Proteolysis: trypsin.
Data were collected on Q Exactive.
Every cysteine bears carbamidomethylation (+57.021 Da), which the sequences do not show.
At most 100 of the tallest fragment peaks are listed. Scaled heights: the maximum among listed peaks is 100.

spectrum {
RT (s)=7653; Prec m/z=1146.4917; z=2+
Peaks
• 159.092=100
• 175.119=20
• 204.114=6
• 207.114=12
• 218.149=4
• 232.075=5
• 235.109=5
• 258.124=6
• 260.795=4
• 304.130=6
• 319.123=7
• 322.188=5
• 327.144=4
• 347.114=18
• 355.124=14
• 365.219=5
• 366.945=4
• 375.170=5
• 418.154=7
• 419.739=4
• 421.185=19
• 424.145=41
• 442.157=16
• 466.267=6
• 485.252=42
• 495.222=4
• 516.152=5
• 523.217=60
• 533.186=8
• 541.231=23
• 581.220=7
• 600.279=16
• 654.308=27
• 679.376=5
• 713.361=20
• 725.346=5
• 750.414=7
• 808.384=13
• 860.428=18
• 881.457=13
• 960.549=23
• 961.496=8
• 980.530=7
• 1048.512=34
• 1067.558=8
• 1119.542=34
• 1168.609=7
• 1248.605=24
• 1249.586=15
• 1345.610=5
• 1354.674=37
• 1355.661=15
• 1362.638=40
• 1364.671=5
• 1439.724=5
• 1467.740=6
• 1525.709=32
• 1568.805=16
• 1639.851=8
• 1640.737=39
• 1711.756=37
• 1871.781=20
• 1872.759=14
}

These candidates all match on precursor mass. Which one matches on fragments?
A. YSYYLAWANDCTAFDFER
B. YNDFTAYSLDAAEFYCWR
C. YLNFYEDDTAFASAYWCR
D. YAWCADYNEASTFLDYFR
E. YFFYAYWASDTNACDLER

D.

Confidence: confident, 99%
Interpreted peaks: 159.092 = immonium W, 175.119 = y1, 207.114 = a2, 232.075 = CA internal, 235.109 = b2, 258.124 = AW internal, 322.188 = y2, 418.154 = AWC internal, 421.185 = b3, 485.252 = y3, 533.186 = WCAD internal, 581.220 = b4, 600.279 = y4, 713.361 = y5, 860.428 = y6, 961.496 = y7, 1048.512 = y8, 1119.542 = y9, 1248.605 = y10, 1345.610 = y11-NH3, 1362.638 = y11, 1525.709 = y12, 1640.737 = y13, 1711.756 = y14, 1871.781 = y15